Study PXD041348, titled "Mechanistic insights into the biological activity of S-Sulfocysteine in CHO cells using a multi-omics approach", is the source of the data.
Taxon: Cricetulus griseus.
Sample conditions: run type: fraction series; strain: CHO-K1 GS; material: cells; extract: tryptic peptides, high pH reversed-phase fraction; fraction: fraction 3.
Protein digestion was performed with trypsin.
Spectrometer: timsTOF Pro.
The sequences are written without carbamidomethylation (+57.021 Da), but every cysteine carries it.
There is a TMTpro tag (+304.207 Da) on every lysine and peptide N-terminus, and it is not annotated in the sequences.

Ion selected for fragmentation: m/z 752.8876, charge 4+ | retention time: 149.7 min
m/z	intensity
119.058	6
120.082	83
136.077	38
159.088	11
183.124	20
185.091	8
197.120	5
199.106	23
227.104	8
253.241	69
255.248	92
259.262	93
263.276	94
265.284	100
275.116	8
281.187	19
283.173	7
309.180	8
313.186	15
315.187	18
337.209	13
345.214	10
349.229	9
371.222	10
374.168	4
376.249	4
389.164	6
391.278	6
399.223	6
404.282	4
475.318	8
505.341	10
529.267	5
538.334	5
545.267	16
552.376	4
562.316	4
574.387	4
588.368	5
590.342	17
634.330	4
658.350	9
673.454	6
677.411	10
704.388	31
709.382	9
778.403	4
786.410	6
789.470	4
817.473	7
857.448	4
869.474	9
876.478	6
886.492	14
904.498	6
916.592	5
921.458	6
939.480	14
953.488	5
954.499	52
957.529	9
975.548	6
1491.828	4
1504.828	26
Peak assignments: 545.267 is y(5), 658.350 is y(6) +I, 786.410 is y(7) +Q, 857.448 is y(8) +A, 954.499 is y(9) +P, 376.249 is b(1) +A, 475.318 is b(2) +V, 590.342 is b(3) +D, 704.388 is b(4) +N, 817.473 is b(5) +L, 904.498 is b(6) +S, 975.548 is b(7) +A, 886.492 is b(6)-H2O, 957.529 is b(7)-H2O, 313.186 is int(AQI), 374.168 is int(PEF), 120.082 is Imm-F
Peptide matches:
#1 AVDNLSAFASNPEFSSIPAQISPEGR 90%
Molecular formula: C126[13C]7H207N33[15N]2O44; Backbone bonds with an ion: 12 of 25; Measured neutral mass: 3007.521 Da; Peptide ends: one end was not made by the enzyme; Order not fixed by the main ion series: F8-I17, S22-R26